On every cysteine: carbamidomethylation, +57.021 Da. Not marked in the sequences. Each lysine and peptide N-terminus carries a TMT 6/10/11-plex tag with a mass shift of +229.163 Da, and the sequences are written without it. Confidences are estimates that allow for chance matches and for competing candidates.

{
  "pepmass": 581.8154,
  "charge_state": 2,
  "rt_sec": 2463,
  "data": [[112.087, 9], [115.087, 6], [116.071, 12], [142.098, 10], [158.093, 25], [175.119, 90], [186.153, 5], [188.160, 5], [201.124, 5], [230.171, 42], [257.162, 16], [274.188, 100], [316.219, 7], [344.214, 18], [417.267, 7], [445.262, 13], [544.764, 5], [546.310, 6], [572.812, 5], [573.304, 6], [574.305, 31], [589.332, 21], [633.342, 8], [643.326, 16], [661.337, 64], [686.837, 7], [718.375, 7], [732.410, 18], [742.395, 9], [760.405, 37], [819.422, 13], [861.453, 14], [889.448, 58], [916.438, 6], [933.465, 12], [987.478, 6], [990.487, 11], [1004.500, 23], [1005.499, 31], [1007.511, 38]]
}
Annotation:
| m/z | ion |
|---|---|
| 112.087 | Imm-R-NH3 |
| 158.093 | y1-NH3 |
| 175.119 | y1 |
| 230.171 | whole tag |
| 257.162 | y2-NH3 |
| 274.188 | y2 |
| 316.219 | a1 |
| 344.214 | b1 |
| 417.267 | a2 |
| 445.262 | b2 |
| 546.310 | a3 |
| 572.812 | p-H2O^2+ |
| 573.304 | p-NH3^2+ |
| 574.305 | b3 |
| 589.332 | y5 |
| 633.342 | a4 |
| 643.326 | b4-H2O |
| 661.337 | b4 |
| 718.375 | y6 |
| 732.410 | a5 |
| 742.395 | b5-H2O |
| 760.405 | b5 |
| 819.422 | y7 |
| 861.453 | a6 |
| 889.448 | b6 |
Suggested sequence: NTESVEVR
ID confidence: 99%
Chemical formula: C45[13C]4H84N13[15N]O18
Monoisotopic mass: 1161.6193 Da
Matched intensity: 78%
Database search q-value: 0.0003
Protein: Coatomer subunit alpha (COP1, P53622)

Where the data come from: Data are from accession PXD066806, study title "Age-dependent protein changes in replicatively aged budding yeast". Material from Saccharomyces cerevisiae was analysed. Recorded for this sample: strain: BY4743 (diploid); material: isolated nuclei. Digest: trypsin. The peptides were measured on Q Exactive.